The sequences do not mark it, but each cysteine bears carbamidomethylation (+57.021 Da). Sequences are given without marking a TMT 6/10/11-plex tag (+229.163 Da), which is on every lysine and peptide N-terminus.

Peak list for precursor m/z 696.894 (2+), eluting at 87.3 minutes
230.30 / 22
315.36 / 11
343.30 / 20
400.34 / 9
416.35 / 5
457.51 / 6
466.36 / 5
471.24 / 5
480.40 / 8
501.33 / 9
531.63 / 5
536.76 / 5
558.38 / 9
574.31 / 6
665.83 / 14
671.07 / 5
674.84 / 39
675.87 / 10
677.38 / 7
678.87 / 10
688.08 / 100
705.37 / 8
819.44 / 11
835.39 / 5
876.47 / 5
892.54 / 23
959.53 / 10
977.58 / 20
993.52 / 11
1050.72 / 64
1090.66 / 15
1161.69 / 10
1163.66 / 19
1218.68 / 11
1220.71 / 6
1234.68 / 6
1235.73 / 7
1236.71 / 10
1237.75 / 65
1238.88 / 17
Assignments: 315.36 [a1+], 343.30 [b1+], 400.34 [b2+], 416.35 [y4+], 501.33 [b3+], 558.38 [b4+], 574.31 [y6+], 677.38 [a5+], 688.08 [p-H2O++], 705.37 [b5+], 819.44 [b6+], 835.39 [y8+], 876.47 [b7+], 892.54 [y9+], 959.53 [b8-H2O+], 977.58 [b8+], 993.52 [y10+], 1050.72 [y11+], 1090.66 [b9+], 1161.69 [b10+], 1218.68 [b11+]
Top candidate: LGTGFNGTIAGR (confidence 99%)
PTMs: only the fixed ones
Calculated monoisotopic mass: 1391.7724 Da
Explained intensity: 58%
Bonds covered: 11 of 11
Protein: ZZ-type domain-containing protein (PAPYR_6904, A0ABQ8UJT9)
Location: 304-315

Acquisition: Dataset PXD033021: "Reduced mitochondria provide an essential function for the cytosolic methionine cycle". The sample was prepared from Paratrimastix pyriformis. Conditions of this sample: material: cells; tmt channels: differential centrifugation subcellular fractions (LOPIT). Digestion: trypsin. Fragmentation was carried out by CID, with Orbitrap Fusion as the instrument. Fragment masses are of low resolution, good to about 0.5 m/z.